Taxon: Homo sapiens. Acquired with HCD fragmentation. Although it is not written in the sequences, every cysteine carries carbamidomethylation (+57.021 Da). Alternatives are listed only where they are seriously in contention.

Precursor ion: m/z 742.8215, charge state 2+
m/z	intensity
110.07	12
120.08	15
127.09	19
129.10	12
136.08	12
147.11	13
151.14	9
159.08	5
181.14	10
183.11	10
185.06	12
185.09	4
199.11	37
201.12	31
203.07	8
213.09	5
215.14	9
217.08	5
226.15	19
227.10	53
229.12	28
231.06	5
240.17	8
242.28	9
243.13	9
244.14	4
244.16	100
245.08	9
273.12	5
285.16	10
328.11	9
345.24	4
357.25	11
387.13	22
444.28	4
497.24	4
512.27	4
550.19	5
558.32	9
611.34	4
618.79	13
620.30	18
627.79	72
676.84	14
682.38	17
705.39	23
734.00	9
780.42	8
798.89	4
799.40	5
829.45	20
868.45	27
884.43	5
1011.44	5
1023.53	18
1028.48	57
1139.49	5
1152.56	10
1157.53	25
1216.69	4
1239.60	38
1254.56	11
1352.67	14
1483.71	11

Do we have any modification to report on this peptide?
Nope.

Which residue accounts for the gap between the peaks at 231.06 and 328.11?
Measured gap 97.05 versus residue mass 97.05: a match to proline (P).

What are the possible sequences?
{"DDPECYFNSLPK": "99%"}

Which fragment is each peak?
120.08: immonium F; 129.10: y1-H2O; 136.08: immonium Y; 147.11: y1; 183.11: internal-SL-H2O; 185.09: internal-DP-CO; 199.11: internal-PE-CO; 201.12: internal-SL; 203.07: a2; 213.09: internal-DP; 226.15: y2-H2O; 227.10: internal-PE; 231.06: b2; 244.16: y2; 328.11: b3; 357.25: y3; 387.13: internal-PEC; 444.28: y4; 558.32: y5; 618.79: y10-H2O^2; 627.79: y10^2; 705.39: y6; 868.45: y7; 1028.48: y8; 1157.53: y9

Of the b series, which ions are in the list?
b2 and b3.

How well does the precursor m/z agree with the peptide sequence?
Theoretical m/z 742.8217; mass error -0.3 ppm.

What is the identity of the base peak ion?
m/z 244.16 is y2: the last 2 residues (PK), charge 1+.